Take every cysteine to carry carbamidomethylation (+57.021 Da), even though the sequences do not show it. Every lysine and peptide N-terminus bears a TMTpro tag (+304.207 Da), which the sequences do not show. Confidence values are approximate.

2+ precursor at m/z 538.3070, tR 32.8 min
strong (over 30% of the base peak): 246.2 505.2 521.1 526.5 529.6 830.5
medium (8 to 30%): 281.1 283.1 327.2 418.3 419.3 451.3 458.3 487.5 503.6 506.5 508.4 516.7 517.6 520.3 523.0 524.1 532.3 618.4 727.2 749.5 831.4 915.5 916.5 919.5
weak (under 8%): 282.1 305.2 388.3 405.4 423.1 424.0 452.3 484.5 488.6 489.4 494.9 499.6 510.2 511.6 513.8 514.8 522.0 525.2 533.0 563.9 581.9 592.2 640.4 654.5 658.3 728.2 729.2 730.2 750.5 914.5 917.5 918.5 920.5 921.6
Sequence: IAEPDAR, moderate
Identified fragments:
- y2+, 246.2
- b1+, 418.3
- y4+, 458.3
- b2+, 489.4
- prec-H2O++, 529.6
- b3+, 618.4
- y6-H2O+, 640.4
- y6+, 658.3
- b5+, 830.5
- b5+ M+1, 831.4

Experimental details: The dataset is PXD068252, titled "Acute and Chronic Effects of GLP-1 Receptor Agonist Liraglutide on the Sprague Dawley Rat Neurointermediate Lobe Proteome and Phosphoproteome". Species sampled: Rattus norvegicus. Trypsin digestion, TMTpro 16-plex labelling, high pH reversed-phase fractionation (20 fractions), optional TiO2/FeNTA phosphopeptide enrichment, nano-LC-MS/MS on Orbitrap Fusion Lumos. Sample details: material: neurointermediate lobe of pituitary; strain: Sprague Dawley; fraction: 12. The digesting enzyme was trypsin. The peptide ions were fragmented by CID; the mass spectrometer was Orbitrap Fusion Lumos. Fragment masses are of low resolution, good to about 0.5 m/z.